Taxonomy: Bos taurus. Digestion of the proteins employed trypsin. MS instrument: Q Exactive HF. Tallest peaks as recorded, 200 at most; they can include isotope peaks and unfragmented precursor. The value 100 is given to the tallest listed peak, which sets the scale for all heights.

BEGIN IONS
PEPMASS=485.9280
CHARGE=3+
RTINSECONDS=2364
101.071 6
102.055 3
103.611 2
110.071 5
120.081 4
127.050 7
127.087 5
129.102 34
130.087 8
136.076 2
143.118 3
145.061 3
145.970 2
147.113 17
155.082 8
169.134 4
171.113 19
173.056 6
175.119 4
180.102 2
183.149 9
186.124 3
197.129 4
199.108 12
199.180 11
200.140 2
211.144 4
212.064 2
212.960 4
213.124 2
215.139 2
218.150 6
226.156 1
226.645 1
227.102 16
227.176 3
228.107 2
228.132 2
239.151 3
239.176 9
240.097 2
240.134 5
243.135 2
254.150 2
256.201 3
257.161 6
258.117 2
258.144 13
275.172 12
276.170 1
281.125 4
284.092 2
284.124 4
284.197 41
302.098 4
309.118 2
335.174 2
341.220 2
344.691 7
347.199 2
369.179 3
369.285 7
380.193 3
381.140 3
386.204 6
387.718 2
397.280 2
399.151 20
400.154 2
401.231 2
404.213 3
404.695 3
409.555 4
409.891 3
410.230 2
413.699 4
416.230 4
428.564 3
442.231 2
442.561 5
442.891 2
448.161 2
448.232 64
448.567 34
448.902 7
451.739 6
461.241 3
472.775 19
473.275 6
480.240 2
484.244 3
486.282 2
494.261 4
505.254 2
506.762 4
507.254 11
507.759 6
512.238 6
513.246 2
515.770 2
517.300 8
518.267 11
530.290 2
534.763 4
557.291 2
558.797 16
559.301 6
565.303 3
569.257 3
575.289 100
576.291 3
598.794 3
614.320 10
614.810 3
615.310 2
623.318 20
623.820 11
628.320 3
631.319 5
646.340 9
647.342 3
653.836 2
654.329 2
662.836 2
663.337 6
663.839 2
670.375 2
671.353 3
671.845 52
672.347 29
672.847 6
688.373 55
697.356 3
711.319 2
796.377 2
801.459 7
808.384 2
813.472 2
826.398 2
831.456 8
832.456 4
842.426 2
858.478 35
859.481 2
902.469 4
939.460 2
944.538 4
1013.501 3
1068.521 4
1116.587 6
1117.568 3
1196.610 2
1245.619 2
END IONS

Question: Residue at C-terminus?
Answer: Lysine, written K.

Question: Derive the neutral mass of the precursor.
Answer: 1454.762 Da = 3 × (m/z − 1.00728).

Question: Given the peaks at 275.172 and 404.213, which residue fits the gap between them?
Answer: The gap is 129.041, which matches glutamate (E), residue mass 129.043.

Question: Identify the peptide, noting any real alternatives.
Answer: LPEGDLGKEIEQK, 99%

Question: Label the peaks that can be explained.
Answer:
101.071 immonium Q
102.055 immonium E
129.102 y1-H2O
130.087 y1-NH3
147.113 y1
183.149 a2
211.144 b2
257.161 y2-H2O
258.144 y2-NH3
275.172 y2
284.124 internal-PEG
302.098 internal-EGD
386.204 y3-H2O
387.718 y6++
399.151 internal-PEGD
400.154 internal-PEGD isotope
404.213 y3
416.230 y7++
448.232 y12+++
448.567 y12+++ isotope
448.902 y12+++ 2nd isotope
461.241 b9-H2O++
472.775 y8++
473.275 y8++ isotope
512.238 b5
513.246 b5 isotope
517.300 y4
518.267 b10-NH3++
530.290 y9++
558.797 y10++
559.301 y10++ isotope
569.257 internal-PEGDLG
614.320 y11-H2O++
614.810 y11-NH3++
615.310 y11-NH3++ isotope
623.318 y11++
623.820 y11++ isotope
646.340 y5
647.342 y5 isotope
662.836 y12-H2O++
663.337 y12-NH3++
663.839 y12-NH3++ isotope
671.845 y12++
672.347 y12++ isotope
672.847 y12++ 2nd isotope
831.456 y7
832.456 y7 isotope
944.538 y8
1116.587 y10
1245.619 y11
Another precursor seems to contribute: IGLLGGNATR (2+), giving b2 171.113, y1 175.119, b3 284.197, b4 397.280, y6 575.289, y7 688.373, y8 801.459, y9 858.478